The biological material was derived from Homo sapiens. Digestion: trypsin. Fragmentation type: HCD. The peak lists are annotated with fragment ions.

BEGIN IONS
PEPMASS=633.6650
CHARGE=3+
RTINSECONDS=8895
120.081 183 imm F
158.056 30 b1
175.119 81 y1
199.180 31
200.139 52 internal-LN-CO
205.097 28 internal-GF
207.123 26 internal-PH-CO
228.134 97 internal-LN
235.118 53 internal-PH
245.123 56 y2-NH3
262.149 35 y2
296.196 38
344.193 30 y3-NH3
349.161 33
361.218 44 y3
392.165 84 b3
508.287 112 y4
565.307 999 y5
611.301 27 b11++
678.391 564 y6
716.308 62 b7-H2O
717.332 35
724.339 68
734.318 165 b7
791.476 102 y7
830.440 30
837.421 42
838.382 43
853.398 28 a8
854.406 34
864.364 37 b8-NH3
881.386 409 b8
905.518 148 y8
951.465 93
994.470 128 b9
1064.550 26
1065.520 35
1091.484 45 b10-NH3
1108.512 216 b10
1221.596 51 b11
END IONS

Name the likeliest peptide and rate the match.
[Carbamyl]-NPHPSSAFLNLIGFVSR
Probability: 99%